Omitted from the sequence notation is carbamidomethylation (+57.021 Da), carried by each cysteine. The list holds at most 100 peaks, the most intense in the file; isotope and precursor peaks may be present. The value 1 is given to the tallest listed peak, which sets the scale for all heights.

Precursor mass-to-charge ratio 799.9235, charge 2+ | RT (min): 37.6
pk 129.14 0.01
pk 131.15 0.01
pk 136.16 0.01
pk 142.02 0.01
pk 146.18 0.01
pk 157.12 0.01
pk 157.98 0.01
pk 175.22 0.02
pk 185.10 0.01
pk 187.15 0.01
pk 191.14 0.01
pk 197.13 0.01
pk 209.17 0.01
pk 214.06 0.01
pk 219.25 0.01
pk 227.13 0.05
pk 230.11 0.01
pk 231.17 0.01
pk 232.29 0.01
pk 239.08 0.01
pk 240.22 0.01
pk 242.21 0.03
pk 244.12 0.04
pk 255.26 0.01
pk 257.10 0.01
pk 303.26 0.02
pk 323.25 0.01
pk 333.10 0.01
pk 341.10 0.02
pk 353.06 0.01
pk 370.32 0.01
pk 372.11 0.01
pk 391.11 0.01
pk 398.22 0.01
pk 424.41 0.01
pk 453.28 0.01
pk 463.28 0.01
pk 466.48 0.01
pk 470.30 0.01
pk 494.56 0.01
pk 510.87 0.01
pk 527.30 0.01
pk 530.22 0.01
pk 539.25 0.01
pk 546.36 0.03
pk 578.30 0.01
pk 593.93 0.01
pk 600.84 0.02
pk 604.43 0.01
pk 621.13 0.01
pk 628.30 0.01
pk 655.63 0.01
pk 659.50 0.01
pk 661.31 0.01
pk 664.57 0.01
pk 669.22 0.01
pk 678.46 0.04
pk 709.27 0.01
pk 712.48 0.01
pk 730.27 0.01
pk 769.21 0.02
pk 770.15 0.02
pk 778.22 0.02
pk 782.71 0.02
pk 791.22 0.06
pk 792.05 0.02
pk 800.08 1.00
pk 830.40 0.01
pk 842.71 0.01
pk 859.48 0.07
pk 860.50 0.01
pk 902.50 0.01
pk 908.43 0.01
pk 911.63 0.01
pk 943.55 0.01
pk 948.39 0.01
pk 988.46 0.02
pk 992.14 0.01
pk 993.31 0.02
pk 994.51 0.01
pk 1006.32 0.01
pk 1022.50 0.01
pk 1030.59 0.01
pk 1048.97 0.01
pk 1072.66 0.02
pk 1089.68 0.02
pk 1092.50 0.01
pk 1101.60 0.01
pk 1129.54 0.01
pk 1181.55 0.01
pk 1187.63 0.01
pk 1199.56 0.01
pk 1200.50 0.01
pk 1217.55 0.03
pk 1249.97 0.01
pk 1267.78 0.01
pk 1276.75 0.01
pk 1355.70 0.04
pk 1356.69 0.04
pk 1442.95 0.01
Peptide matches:
* SRPGEGILTFAHTGR (confidence 0.99)
Mods: none
Chemical formula: C69H111N23O21
Monoisotopic mass: 1597.8325 Da
Precursor error: -0.0 ppm
Share of listed intensity explained: 20%
Bonds covered: 10 of 14
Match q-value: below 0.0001
Residues the ladder does not order: S1-R2, G6-I7, L8-T9, F10-A11
Fragment ions:
y1-H2O	157.12
y1	175.22
y2-H2O	214.06
b2-NH3	227.13
y2	232.29
b2	244.12
b3-H2O	323.25
y3	333.10
b3	341.10
a4	370.32
b4	398.22
y4-NH3	453.28
y4	470.30
b5	527.30
y13++	678.46
parent-H2O++	791.22
y8	902.50
b9	911.63
a10	1030.59
y10	1072.66
a11	1101.60
b11	1129.54
y13	1355.70
y13 isotope	1356.69

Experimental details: Derived from Mycolicibacterium smegmatis. Recorded for this sample: material: whole cells; medium: Middlebrook 7H9; time: mid-exponential phase (OD600 0.8); genotype: nagA deletion mutant. Peptides were produced with trypsin as the protease. The measurements were made on Orbitrap Fusion. The fragment scans are low resolution (about ±0.5 m/z).